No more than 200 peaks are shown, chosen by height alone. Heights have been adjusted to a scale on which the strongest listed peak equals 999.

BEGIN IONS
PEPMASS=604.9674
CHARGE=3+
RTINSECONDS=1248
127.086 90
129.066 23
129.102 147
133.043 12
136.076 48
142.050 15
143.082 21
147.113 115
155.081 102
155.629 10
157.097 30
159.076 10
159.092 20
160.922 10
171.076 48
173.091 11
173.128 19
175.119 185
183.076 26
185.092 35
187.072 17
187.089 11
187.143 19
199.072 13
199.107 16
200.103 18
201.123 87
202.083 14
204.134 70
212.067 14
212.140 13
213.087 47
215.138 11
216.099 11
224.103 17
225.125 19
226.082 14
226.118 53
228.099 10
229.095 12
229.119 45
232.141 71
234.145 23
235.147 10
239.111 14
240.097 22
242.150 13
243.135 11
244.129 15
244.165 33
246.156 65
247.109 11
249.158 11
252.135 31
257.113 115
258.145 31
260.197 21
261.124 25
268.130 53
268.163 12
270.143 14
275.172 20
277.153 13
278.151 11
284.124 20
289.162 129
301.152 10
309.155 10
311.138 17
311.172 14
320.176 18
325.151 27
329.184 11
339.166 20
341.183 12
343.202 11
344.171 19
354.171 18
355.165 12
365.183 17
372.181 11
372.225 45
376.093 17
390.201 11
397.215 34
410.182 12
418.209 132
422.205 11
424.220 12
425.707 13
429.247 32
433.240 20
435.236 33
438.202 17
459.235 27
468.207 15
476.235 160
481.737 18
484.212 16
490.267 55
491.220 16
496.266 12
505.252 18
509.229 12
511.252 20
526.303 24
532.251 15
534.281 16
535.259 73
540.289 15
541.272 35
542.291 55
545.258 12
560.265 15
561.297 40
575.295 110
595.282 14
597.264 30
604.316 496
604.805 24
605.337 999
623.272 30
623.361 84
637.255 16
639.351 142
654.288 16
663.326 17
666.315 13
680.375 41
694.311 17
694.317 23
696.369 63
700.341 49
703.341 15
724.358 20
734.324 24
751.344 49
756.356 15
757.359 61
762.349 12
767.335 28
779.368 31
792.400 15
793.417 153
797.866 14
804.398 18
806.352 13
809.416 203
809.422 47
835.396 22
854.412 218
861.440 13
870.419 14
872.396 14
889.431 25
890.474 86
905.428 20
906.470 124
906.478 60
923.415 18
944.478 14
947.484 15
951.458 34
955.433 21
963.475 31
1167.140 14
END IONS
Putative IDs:
  VGPP[+15.9949]GPSGNAGPP[+15.9949]GPP[+15.9949]GPAGK 0.45
  VGPP[+15.9949]GPSGNAGP[+15.9949]PGPP[+15.9949]GPAGK 0.10
  VGP[+15.9949]PGPSGNAGPP[+15.9949]GPP[+15.9949]GPAGK 0.10
Assigned peaks, assuming the first: 147.113 = y1, 204.134 = y2, 275.172 = y3, 372.225 = y4, 429.247 = y5, 542.291 = y6, 639.351 = y7, 320.176 = y7 2+, 696.369 = y8, 809.416 = y9, 906.470 = y10, 157.097 = b2, 424.220 = b5, 779.368 = b9, 258.145 = y3-NH3, 762.349 = b9-NH3, 129.102 = a2, 226.118 = int AGP, 268.130 = int GPP[+15.9949], 325.151 = int GPP[+15.9949]G, 339.166 = int AGPP[+15.9949], 365.183 = int PP[+15.9949]GP, 484.212 = int PSGNAG

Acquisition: The sample analysed here came from Canis lupus familiaris. Sample conditions: strain: adipose-derived mesenchymal stem cells; material: secretome (conditioned culture medium); health: healthy donor; medium: serum-free DMEM low glucose, 48 h; extract: TCA/deoxycholate protein precipitation, trypsin digest. enzyme=trypsin. The spectra were recorded on Q Exactive Plus.